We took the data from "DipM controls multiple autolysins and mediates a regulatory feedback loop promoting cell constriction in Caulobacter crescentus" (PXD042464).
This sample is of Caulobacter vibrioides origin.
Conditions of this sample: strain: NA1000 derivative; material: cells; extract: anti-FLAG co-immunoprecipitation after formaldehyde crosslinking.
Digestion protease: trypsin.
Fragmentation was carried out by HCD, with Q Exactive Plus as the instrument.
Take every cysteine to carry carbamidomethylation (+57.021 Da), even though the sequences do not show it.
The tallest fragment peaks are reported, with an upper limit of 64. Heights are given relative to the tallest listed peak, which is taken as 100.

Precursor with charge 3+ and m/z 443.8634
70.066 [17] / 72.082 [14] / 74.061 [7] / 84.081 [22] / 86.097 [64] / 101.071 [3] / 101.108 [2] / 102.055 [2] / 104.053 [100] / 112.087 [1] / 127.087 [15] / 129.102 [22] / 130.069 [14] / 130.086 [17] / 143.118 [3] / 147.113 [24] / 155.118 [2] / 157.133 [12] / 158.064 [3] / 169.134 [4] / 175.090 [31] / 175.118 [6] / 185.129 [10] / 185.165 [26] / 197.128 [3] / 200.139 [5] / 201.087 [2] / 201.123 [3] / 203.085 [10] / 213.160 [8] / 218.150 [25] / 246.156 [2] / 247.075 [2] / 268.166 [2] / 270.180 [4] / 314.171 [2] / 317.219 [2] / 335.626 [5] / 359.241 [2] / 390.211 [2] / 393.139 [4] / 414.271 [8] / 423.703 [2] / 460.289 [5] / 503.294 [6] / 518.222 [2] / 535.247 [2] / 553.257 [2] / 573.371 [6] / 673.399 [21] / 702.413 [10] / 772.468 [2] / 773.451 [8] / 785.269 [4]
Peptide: MAMDSLQDPVAK and an aluminium ion in place of three protons (+23.958 Da), position not fixed by the fragments (strong, 90%)
Protein: Soluble lytic murein transglycosylase SdpA (sdpA, A0A0H3C7P1)
Location: 76-87
Neutral mass: 1328.568 Da
Annotated peaks:
70.066 [17] imm. P / 72.082 [14] imm. V / 74.061 [7] y1^2 / 84.081 [22] imm. K-17 / 86.097 [64] imm. L/I / 101.071 [3] imm. Q / 101.108 [2] imm. K / 102.055 [2] ? / 104.053 [100] imm. M / 112.087 [1] ? / 127.087 [15] ? / 129.102 [22] y1-18 / 130.069 [14] ? / 130.086 [17] y1-17 / 143.118 [3] ? / 147.113 [24] y1 / 155.118 [2] ? / 157.133 [12] ? / 158.064 [3] ? / 169.134 [4] internal PV-28 / 175.090 [31] a2 / 175.118 [6] ? / 185.129 [10] ? / 185.165 [26] ? / 197.128 [3] internal PV / 200.139 [5] y2-18 / 201.087 [2] ? / 201.123 [3] y2-17 / 203.085 [10] b2 / 213.160 [8] ? / 218.150 [25] y2 / 246.156 [2] ? / 247.075 [2] internal MD / 268.166 [2] internal PVA / 270.180 [4] ? / 314.171 [2] ? / 317.219 [2] y3 / 335.626 [5] ? / 359.241 [2] ? / 390.211 [2] ? / 393.139 [4] ? / 414.271 [8] y4 / 423.703 [2] ? / 460.289 [5] ? / 503.294 [6] ? / 518.222 [2] ? / 535.247 [2] y5-18 / 553.257 [2] y5 / 573.371 [6] ? / 673.399 [21] ? / 702.413 [10] ? / 772.468 [2] ? / 773.451 [8] ? / 785.269 [4] ?